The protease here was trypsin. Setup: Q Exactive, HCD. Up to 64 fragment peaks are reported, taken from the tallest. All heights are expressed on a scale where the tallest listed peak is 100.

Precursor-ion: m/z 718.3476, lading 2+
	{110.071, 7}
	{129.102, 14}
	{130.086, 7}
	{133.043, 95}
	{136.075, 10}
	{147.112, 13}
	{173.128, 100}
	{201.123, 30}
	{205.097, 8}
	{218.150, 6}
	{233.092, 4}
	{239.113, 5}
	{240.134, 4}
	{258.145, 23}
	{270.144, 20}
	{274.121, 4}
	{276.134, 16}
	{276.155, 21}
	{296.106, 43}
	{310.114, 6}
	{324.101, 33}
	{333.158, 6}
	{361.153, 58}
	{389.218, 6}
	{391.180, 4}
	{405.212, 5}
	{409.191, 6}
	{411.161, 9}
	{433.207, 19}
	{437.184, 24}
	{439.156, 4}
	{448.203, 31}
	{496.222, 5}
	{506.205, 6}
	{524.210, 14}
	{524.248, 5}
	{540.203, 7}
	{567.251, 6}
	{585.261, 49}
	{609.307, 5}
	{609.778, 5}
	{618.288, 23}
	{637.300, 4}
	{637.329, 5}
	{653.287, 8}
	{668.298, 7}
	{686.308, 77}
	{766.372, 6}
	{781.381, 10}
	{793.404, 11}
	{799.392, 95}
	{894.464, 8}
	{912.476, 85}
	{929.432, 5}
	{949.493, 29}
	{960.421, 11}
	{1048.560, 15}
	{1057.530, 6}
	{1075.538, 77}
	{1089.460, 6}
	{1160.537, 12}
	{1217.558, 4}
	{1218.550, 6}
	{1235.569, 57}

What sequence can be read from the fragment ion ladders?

The neutral mass calculated from the precursor m/z 718.3476 and charge 2+ is 1434.681 Da.

y ladder from the C-terminus, baseline water + proton = 19.018:
y1 147.112: +128.094 = K
y2 276.155: +129.043 = E
y3 391.180: +115.025 = D
y4 448.203: +57.023 = G
y5 585.261: +137.058 = H
y6 686.308: +101.047 = T
y7 799.392: +113.084 = L/I
y8 912.476: +113.084 = L/I
y9 1075.538: +163.062 = Y
y10 1235.569: +160.031 = C(+57.02)
From the last y ion up to MH+: 200.12 = a gap consistent with L/I + S, or T + V

b ions, from the N-terminus, starting at a proton (1.007):
b2 201.123: +200.116 = a gap consistent with L/I + S, or T + V
b3 361.153: +160.030 = C(+57.02)
b5 637.300: +276.147 = a gap consistent with L/I + Y
b ion 1160.537: +523.237 = a gap that this step does not resolve
MH+ - H2O - last b ion: 257.14 = a gap consistent with E + K, or R + T

From these steps alone: [200.116 Da]C[Carbamidomethyl]YLLTHGDEK. Read L as L or I.

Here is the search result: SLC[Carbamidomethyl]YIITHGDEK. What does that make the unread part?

Gap 200.116 -> SL (200.116)
Its calculated mass is 1434.681 Da, and the precursor gives 1434.681.

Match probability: 99%
Identified fragments: {"H immonium": 110.071, "y1-H2O": 129.102, "y1-NH3": 130.086, "C(cam) immonium": 133.043, "Y immonium": 136.075, "y1": 147.112, "a2": 173.128, "b2": 201.123, "int. TH": 239.113, "y2-H2O": 258.145, "int. LC[Carbamidomethyl]": 274.121, "y2": 276.155, "int. C[Carbamidomethyl]Y-CO": 296.106, "int. HGD": 310.114, "int. C[Carbamidomethyl]Y": 324.101, "a3": 333.158, "b3": 361.153, "y3": 391.180, "int. THGD": 411.161, "int. LC[Carbamidomethyl]Y": 437.184, "int. HGDE": 439.156, "y4": 448.203, "b4-H2O": 506.205, "y5-H2O": 567.251, "y5": 585.261, "a5": 609.307, "y10-NH3++": 609.778, "y10++": 618.288, "b5": 637.300, "y6-H2O": 668.298, "y6": 686.308, "y7-H2O": 781.381, "y7": 799.392, "y8-H2O": 894.464, "y8": 912.476, "y9-H2O": 1057.530, "y9": 1075.538, "b10": 1160.537, "y10-H2O": 1217.558, "y10-NH3": 1218.550, "y10": 1235.569}